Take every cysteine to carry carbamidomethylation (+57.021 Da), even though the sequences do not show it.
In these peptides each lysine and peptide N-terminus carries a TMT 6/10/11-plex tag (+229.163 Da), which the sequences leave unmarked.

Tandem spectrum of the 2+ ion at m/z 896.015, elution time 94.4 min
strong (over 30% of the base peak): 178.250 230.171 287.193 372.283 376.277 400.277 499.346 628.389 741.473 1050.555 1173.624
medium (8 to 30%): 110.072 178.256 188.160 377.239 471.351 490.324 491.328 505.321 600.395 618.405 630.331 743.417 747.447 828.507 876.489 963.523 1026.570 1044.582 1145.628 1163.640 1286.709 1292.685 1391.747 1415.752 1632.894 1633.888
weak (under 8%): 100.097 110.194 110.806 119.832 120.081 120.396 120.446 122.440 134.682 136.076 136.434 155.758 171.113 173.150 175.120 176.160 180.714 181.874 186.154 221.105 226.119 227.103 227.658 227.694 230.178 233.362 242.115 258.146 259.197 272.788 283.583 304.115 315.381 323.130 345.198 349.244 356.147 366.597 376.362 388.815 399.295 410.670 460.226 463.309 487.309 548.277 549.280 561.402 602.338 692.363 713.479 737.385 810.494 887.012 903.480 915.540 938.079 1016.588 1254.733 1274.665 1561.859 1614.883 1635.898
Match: GLVELSSEELEK
Estimated confidence: 0.99
Formula: C73[13C]8H137N15[15N]2O27
Calculated monoisotopic mass: 1790.0079 Da
Matched intensity: 67%
Bond coverage: 11 of 11
Taxon: Desulfitobacterium hafniense
Fragment ions:
230.171: tag ion
628.389: b4
400.277: b2
376.277: y1
499.346: b3
1173.624: b9
287.193: b1
1050.555: y7
372.283: a2
741.473: b5
828.507: b6
618.405: y3
505.321: y2
1044.582: b8
1163.640: y8
471.351: a3
600.395: y3-H2O
747.447: y4
1292.685: y9
963.523: y6
1415.752: b11
1286.709: b10
876.489: y5
1145.628: y8-H2O
1026.570: b8-H2O
1391.747: y10
887.012: prec-H2O(2+)
1274.665: y9-H2O
1016.588: a8
915.540: b7
487.309: y2-H2O
713.479: a5
259.197: a1
810.494: b6-H2O
304.115: internal-SSE

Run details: This one is from Desulfitobacterium hafniense DCB-2. Conditions of this sample: strain: DCB-2; material: cells; extract: OFF-Gel peptide fraction; fraction: 01. Proteins were cut into peptides with trypsin. The fragmentation method was HCD, and the measurements were made on Orbitrap Fusion Lumos.